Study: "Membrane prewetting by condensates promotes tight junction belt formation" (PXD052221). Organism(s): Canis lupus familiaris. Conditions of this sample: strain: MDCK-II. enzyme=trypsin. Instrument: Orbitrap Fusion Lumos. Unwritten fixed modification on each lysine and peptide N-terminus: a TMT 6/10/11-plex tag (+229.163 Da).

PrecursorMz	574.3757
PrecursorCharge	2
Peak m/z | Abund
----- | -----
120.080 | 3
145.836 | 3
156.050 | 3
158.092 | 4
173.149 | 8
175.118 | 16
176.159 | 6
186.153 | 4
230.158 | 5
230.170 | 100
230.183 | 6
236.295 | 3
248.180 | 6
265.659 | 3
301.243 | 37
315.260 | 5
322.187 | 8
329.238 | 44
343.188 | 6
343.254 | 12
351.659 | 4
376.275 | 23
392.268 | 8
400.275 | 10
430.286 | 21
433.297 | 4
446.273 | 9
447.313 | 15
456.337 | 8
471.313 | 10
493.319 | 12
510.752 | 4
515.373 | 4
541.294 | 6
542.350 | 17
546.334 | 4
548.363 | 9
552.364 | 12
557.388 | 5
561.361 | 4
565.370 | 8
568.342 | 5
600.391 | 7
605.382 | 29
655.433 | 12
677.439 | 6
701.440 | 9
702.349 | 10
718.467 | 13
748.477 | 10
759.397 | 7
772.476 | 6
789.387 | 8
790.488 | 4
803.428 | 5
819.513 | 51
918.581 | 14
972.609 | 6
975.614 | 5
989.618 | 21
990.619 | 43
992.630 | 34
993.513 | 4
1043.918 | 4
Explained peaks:
  376.275 y1
  447.313 y2
  548.363 y3
  605.382 y4
  718.467 y5
  819.513 y6
  329.238 b1
  430.286 b2
  600.391 b4
  701.440 b5
  772.476 b6
  301.243 a1
  515.373 a3
  565.370 precursor-H2O 2+
  230.170 intact tag
Candidates, best first:
1. VTLGTAK	near certain
Theoretical neutral mass: 1146.7378 Da | Backbone bonds with an ion: 6 of 6 | Neutral mass: 1146.737 Da